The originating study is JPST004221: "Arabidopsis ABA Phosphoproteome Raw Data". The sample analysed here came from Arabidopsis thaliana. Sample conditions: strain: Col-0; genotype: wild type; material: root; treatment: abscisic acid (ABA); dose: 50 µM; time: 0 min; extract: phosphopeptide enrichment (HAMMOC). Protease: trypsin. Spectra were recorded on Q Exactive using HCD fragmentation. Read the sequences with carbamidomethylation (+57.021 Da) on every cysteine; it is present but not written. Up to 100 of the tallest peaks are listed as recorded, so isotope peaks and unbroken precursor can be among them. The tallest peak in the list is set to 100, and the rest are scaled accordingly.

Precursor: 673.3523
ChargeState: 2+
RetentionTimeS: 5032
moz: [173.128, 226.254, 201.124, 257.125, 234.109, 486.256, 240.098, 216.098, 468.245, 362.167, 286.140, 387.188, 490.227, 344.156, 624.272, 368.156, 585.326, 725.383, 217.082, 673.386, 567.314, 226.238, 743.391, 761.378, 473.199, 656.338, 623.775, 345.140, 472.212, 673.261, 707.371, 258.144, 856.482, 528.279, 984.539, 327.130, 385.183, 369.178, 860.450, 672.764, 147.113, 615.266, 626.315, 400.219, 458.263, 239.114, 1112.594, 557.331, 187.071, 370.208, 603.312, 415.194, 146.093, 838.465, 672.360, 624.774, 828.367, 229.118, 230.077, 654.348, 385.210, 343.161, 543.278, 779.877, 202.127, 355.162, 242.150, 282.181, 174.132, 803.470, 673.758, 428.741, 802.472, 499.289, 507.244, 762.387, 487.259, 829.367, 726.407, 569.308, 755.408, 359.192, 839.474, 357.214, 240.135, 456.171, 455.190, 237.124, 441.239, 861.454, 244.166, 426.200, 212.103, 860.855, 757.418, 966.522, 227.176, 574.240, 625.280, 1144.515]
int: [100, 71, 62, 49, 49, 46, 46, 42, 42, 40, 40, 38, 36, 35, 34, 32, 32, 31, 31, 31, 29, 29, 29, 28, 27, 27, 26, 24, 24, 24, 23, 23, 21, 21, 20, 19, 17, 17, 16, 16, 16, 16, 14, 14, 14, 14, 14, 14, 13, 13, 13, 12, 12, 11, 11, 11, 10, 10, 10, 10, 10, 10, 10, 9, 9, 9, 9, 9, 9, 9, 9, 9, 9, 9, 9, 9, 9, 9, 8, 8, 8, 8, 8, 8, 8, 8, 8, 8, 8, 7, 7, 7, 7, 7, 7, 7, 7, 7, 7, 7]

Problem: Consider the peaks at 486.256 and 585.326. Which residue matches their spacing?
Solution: The distance between the peaks is 99.070, which fits the residue mass of valine (V), 99.068.

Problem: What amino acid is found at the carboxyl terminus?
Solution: The residue is serine (S).

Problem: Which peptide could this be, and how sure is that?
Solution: SIGEVVSAIQQQS (high)

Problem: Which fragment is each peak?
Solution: 173.13 -> a2, 174.13 -> a2 isotope, 187.07 -> int GE, 201.12 -> b2, 202.13 -> b2 isotope, 216.10 -> y2-H2O, 217.08 -> y2-NH3, 229.12 -> int EV, 234.11 -> y2, 240.14 -> b3-H2O, 242.15 -> int IQ, 257.13 -> int QQ, 258.14 -> b3, 286.14 -> int GEV, 344.16 -> y3-H2O, 345.14 -> y3-NH3, 357.21 -> int VVSA, 359.19 -> a4, 362.17 -> y3, 369.18 -> b4-H2O, 370.21 -> int IQQ, 385.18 -> int QQQ, 385.21 -> int GEVV, 387.19 -> b4, 400.22 -> int SAIQ, 458.26 -> a5, 468.25 -> b5-H2O, 472.21 -> y4-H2O, 473.20 -> y4-NH3, 486.26 -> b5, 487.26 -> b5 isotope, 490.23 -> y4, 557.33 -> a6, 567.31 -> b6-H2O, 585.33 -> b6, 603.31 -> y5, 654.35 -> b7-H2O, 656.34 -> y6-H2O, 725.38 -> b8-H2O, 743.39 -> b8, 761.38 -> y7, 762.39 -> y7 isotope, 838.47 -> b9-H2O, 839.47 -> b9-H2O isotope, 856.48 -> b9, 860.45 -> y8, 861.45 -> y8 isotope, 966.52 -> b10-H2O, 984.54 -> b10, 1112.59 -> b11